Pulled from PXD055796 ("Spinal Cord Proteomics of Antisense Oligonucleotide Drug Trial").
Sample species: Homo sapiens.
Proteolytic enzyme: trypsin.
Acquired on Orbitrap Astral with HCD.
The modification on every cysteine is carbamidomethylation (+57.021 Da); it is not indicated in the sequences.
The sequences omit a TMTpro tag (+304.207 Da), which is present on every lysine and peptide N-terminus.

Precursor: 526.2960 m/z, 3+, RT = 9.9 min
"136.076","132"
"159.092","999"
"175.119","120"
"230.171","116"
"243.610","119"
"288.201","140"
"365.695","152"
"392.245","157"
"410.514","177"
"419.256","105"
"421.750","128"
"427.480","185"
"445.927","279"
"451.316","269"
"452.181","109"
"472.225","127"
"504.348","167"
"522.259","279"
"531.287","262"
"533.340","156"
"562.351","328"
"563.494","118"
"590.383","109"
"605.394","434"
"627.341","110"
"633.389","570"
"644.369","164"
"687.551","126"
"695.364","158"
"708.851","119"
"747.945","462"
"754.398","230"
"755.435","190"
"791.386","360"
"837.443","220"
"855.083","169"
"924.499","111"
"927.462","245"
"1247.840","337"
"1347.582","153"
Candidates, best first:
1. SLGAWNLENLR [almost certain, 99%]
Elemental formula: C64[13C]7H114N18[15N]2O20 | Precursor error: -2.0 ppm | Bond coverage: 7 of 10 | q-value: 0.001 | Source protein: Nestin (NES, P48681) | Order not fixed by the main ion series: L2-G3, W5-N6, E8-N9
Fragment ions: 175.12 = y1, 288.20 = y2, 531.29 = y4, 644.37 = y5, 392.25 = b1, 562.35 = b3, 633.39 = b4, 627.34 = y5-NH3, 927.46 = y7-NH3, 605.39 = a4, 159.09 = imm. W